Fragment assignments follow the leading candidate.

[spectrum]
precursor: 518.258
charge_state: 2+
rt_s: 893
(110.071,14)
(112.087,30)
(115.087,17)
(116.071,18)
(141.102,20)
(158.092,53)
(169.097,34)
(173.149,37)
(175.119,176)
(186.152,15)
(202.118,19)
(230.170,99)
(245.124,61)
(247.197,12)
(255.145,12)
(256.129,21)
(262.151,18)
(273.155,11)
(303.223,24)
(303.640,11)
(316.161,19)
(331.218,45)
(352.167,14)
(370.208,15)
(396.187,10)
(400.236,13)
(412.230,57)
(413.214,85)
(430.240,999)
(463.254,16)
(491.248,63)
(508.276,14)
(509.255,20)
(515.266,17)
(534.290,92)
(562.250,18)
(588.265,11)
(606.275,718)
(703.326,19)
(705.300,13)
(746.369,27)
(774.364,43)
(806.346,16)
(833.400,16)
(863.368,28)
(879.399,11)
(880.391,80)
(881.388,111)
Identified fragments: {"175.12": "y1", "262.15": "y2", "430.24": "y4", "705.30": "y6", "331.22": "b1", "491.25": "b2", "606.28": "b3", "703.33": "b4", "774.36": "b5", "158.09": "y1-NH3", "245.12": "y2-NH3", "316.16": "y3-NH3", "412.23": "y4-H2O", "413.21": "y4-NH3", "588.27": "b3-H2O", "303.22": "a1", "463.25": "a2", "746.37": "a5", "509.26": "p-H2O 2+", "141.10": "PA-CO internal", "169.10": "PA internal", "256.13": "PAS internal", "112.09": "Imm-R-NH3", "230.17": "whole tag"}
Proposed peptides: {"[+229.1629]-TC[+57.0215]DPASR": 0.99}
Chemical formula: C38[13C]4H71N12[15N]O15S | Calculated monoisotopic mass: 1034.5018 Da | Intensity explained: 81% | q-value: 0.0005 | Protein match: DNA (cytosine-5)-methyltransferase 1 (Dnmt1, Q9Z330) | Organism: Rattus norvegicus | Stretches of unproven order: none

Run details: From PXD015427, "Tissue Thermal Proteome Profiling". In terms of species, the sample is from Rattus norvegicus. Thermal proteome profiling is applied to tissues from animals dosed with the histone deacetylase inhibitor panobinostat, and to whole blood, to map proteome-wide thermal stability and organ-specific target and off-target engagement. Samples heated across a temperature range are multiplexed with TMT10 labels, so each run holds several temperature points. The digesting enzyme was trypsin. MS/MS on Q Exactive, fragmentation by HCD.